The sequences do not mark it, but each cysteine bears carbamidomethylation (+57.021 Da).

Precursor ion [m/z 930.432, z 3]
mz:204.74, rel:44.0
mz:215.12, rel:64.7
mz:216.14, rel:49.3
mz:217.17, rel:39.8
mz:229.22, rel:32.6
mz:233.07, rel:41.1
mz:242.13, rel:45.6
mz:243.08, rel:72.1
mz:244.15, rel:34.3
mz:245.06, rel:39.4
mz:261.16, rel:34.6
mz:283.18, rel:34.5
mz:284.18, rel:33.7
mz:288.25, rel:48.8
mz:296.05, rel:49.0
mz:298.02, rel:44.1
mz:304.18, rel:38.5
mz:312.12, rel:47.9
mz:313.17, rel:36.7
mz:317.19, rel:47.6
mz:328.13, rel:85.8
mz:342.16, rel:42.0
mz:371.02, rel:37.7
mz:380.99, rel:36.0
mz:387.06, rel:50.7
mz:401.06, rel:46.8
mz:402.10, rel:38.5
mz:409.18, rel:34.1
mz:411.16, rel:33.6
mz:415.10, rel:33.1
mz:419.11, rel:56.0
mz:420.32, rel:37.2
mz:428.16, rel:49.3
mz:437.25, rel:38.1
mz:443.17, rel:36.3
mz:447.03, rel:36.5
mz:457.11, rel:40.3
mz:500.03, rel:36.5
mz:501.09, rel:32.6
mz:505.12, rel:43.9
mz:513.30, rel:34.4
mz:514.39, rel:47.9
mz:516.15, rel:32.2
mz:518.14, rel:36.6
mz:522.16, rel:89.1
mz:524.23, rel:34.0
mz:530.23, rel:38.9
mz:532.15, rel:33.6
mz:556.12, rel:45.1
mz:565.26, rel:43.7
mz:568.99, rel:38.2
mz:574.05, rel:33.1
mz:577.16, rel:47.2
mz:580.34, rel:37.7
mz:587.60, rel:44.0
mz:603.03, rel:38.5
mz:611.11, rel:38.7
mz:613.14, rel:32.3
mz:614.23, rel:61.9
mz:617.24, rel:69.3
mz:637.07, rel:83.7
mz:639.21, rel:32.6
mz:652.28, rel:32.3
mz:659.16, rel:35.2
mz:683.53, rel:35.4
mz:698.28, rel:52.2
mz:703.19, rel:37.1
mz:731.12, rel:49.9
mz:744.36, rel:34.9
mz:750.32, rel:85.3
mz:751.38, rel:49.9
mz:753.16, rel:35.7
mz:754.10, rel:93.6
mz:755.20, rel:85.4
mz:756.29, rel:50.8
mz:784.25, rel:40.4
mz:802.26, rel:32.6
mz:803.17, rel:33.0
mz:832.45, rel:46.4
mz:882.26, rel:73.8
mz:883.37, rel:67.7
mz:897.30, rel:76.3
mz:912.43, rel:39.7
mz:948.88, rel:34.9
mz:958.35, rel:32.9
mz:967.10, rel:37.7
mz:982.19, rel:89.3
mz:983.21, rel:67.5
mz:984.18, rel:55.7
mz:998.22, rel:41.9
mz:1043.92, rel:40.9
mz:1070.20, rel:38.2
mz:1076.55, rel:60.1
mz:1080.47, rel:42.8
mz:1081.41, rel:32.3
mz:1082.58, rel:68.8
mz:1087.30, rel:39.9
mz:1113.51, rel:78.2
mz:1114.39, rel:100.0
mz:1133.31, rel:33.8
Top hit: TNTEMGNVQAVMDGDIDTFIDAYLR
Confidence in the match: 0.90
Modified residues: none | Elemental formula: C118H185N31O43S2 | Explained intensity: 13% | Backbone bonds with an ion: 8 of 24 | Source protein: Peptide chain release factor 2 (prfB, P28367) | Protein's organism: Bacillus subtilis | Measured neutral mass: 2788.274 Da | Order not fixed by the main ion series: T1-M5, G6-I16, A22-Y23, L24-R25
Annotation:
522.16	y4
750.32	y6
637.07	y5
1113.51	y9
897.30	y7
751.38	y6 iso1
288.25	y2
577.16	b5
998.22	y8

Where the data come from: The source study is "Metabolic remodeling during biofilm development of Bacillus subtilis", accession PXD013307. Species sampled: Bacillus subtilis subsp. subtilis NCIB 3610 = ATCC 6051 = DSM 10. Conditions of this sample: strain: NCIB 3610; material: pellicle biofilm cells; time: 28 h. Proteolysis: trypsin. Fragmentation was done with HCD. MS2 resolution: low (0.5 m/z tolerance).